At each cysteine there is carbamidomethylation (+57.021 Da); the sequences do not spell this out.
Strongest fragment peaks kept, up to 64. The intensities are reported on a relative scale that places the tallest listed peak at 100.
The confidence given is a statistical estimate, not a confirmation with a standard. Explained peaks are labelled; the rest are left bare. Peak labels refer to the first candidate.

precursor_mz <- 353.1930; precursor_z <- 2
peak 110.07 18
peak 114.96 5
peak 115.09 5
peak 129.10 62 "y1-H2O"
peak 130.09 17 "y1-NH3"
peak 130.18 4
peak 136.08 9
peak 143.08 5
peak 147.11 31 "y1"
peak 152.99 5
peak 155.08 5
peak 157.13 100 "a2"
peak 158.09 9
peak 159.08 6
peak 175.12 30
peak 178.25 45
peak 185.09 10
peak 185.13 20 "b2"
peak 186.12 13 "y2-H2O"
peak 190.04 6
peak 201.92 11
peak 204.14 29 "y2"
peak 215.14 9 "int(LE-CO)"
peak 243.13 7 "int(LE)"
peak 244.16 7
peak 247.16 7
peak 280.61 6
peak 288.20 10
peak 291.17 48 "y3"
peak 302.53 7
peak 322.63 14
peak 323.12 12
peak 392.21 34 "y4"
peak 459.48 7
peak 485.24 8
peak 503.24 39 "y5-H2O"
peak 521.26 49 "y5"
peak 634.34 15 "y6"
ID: ALETSGK (secure, 99%)
Chemical formula: C29H52N8O12
Calculated monoisotopic mass: 704.3705 Da
Precursor error: +1.4 ppm
Explained intensity: 65%
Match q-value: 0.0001

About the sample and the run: Material from Moorella thermoacetica ATCC 39073 was analysed. Sample conditions: strain: ATCC 39073. The protein sample was treated with trypsin for digestion. Spectra were acquired by HCD fragmentation; the instrument was Orbitrap Fusion Lumos.